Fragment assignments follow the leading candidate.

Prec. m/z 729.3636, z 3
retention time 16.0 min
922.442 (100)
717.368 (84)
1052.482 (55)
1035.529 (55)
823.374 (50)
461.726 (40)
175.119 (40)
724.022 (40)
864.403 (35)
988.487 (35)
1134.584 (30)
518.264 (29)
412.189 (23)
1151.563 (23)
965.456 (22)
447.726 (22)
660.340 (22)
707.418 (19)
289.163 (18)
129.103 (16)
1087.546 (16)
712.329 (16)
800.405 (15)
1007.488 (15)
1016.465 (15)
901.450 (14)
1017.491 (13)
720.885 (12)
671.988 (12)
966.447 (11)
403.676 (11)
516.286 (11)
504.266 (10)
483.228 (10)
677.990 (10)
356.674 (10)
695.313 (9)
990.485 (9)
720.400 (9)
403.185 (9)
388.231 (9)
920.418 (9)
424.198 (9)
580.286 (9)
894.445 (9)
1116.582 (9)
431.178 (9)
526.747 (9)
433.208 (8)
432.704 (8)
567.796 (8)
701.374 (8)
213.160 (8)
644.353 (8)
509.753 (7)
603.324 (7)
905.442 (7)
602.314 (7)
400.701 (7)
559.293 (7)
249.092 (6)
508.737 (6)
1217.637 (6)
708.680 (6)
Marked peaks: 922.442: b10, 717.368: y7, 1052.482: y10, 1035.529: b11, 823.374: b9, 461.726: b10++, 175.119: y1, 864.403: y8, 988.487: y10-CH4SO, 1134.584: b12, 518.264: b11++, 412.189: b9++, 1151.563: y11, 965.456: y9, 660.340: y6, 289.163: y2, 1087.546: y11-CH4SO, 800.405: y8-CH4SO, 901.450: y9-CH4SO, 403.676: b9-NH3++, 516.286: y4, 483.228: y9++, 695.313: b8, 403.185: b9-H2O++, 388.231: y3, 424.198: b5, 580.286: b7, 894.445: a10, 1116.582: b12-H2O, 526.747: y10++, 433.208: y8++ isotope, 432.704: y8++, 567.796: b12++, 213.160: internal-VL, 509.753: b11-NH3++, 603.324: y5, 602.314: b13-H2O++, 559.293: b12-NH3++, 249.092: internal-TM(+15.99)
Call: TGAGHGVDQVLVSTM(+15.99)GGSQVNR (confidence 0.99)
PTMs: oxidation on M15 | Calculated monoisotopic mass: 2185.0546 Da | Error: +6.6 ppm | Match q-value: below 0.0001 | Precursor neutral mass: 2185.069 Da

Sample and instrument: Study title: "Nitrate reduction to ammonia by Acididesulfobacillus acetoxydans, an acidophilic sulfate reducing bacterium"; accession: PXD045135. The sample comes from Acididesulfobacillus acetoxydans. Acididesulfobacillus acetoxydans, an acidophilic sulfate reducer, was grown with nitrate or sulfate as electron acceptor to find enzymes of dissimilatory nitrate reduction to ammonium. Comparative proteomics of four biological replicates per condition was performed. Sample conditions: strain: DSM 29876; material: cells; medium: anoxic basal medium with glycerol and yeast extract; time: mid-exponential phase; treatment: nitrate as electron acceptor (20 mM nitrate). Proteins were cut into peptides with trypsin. Spectra from Orbitrap Exploris 480, fragmentation method HCD.